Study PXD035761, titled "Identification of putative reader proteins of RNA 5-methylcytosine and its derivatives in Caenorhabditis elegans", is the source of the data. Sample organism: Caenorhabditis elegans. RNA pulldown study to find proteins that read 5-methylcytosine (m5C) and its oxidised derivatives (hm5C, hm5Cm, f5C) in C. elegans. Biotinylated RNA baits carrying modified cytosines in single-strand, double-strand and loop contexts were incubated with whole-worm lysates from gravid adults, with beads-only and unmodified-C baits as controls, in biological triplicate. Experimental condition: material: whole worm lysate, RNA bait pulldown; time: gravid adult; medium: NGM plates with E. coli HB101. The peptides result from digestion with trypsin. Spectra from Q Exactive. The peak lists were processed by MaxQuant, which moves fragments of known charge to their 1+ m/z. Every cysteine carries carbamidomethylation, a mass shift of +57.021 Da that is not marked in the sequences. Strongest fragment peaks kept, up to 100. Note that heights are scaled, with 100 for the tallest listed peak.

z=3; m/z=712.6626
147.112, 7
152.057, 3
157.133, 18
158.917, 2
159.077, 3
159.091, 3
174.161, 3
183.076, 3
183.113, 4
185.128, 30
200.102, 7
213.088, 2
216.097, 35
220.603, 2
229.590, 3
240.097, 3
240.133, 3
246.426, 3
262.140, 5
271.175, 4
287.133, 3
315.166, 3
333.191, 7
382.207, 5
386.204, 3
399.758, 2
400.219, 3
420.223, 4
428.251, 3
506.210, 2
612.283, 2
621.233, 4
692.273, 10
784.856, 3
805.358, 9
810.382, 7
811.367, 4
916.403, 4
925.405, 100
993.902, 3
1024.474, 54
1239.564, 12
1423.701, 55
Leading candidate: AQTEEFQQQLQIADDEKD
Estimated confidence: 0.90
Lower-ranked matches: none
Mods: none
Elemental formula: C89H138N24O37
Monoisotopic mass: 2134.9655 Da
Mass error: +0.2 ppm
Cleavages seen: 6 of 17
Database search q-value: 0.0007
From protein: RRM domain-containing protein (rbd-1, Q9XU67)
Residues: 855-872
Organism: Caenorhabditis elegans
Precursor neutral mass: 2134.966 Da
Residues whose order the peaks leave open: A1-Q2, T3-Q11, D15-E16, K17-D18
Matched peaks: 262.140 y2, 506.210 y4, 621.233 y5, 692.273 y6, 805.358 y7, 200.102 b2, 183.076 b2-NH3